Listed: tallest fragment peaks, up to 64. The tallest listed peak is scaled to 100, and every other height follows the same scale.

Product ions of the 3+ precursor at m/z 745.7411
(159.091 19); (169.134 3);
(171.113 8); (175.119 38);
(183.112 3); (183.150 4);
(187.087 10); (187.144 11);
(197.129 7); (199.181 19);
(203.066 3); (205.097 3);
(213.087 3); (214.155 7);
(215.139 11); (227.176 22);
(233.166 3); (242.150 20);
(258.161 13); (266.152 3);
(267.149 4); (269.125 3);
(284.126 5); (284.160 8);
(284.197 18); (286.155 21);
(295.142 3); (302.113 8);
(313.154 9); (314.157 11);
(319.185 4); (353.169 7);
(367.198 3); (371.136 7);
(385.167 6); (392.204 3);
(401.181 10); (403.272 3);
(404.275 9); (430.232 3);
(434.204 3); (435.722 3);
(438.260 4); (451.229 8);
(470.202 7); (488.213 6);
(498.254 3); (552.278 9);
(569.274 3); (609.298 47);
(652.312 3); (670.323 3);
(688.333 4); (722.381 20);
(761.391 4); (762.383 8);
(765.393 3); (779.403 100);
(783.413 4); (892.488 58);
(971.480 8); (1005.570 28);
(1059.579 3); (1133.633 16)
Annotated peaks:
| m/z | ion |
|---|---|
| 175.119 | y1 +R |
| 451.229 | y3 +FE |
| 552.278 | y4 +T |
| 609.298 | y5 +G |
| 722.381 | y6 +L |
| 779.403 | y7 +G |
| 892.488 | y8 +I |
| 1005.570 | y9 +I |
| 1133.633 | y10 +Q |
| 286.155 | b2 +VW |
| 401.181 | b3 +D |
| 488.213 | b4 +S |
| 688.333 | b6 +VT |
| 434.204 | y3-NH3 |
| 761.391 | y7-H2O |
| 762.383 | y7-NH3 |
| 470.202 | b4-H2O |
| 569.274 | b5-H2O |
| 670.323 | b6-H2O |
| 971.480 | b9-H2O |
| 258.161 | a2 |
| 171.113 | internal IG |
| 187.144 | internal TL-CO |
| 197.129 | internal TL-H2O |
| 199.181 | internal II-CO |
| 203.066 | internal DS |
| 214.155 | internal LQ-CO |
| 215.139 | internal TL |
| 227.176 | internal II |
| 242.150 | internal LQ |
| 284.197 | internal IIG |
| 302.113 | internal WD |
| 430.232 | internal STLQ |
| 159.091 | immonium W |
Possible identities:
1) VWDSVTLSTLQIIGLGTFER (prob. 0.99)
PTMs: none; Calculated monoisotopic mass: 2234.1947 Da; Cleavages seen: 13 of 19; From protein: Echinoderm microtubule-associated protein-like 4 (EML4, Q9HC35); Location: 345-364; Precursor neutral mass: 2234.201 Da

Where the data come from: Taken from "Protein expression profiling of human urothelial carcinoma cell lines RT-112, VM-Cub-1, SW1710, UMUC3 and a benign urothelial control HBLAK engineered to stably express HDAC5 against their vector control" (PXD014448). Source species: Homo sapiens. Digest: trypsin. The peptide ions were fragmented by HCD; the mass spectrometer was Q Exactive.